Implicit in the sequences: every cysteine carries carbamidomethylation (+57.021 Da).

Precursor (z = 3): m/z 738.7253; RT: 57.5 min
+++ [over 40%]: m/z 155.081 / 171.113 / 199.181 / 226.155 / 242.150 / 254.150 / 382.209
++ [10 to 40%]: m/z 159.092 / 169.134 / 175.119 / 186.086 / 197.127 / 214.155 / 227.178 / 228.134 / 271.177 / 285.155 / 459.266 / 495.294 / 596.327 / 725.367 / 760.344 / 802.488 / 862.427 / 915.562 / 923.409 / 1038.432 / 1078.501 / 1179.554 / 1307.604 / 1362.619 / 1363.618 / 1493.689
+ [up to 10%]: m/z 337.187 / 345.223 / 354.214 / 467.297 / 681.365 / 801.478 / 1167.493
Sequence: LLPGVQLWQTSEHEHNGLR [0.55]; LLPGVKLWQTSEHEHNGLR [0.25]; LIPGVQLWQTSEHEHNGLR [0.10]
Measured neutral mass: 2213.154 Da
Assigned peaks (best match): 159.092 imm(W), 175.119 y1, 199.181 a2, 227.178 b2, 254.150 int PGV, 271.177 y2-NH3, 285.155 int GVQ, 345.223 y3, 382.209 int PGVQ, 459.266 y4, 495.294 int PGVQL, 596.327 y5, 725.367 y6, 862.427 y7, 1078.501 y9, 1179.554 y10, 1307.604 y11, 1493.689 y12

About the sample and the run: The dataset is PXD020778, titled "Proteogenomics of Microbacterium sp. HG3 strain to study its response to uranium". Taxonomy: Microbacterium sp. The sample: strain: HG3. The protease used was trypsin. Instrument of acquisition: Q Exactive HF.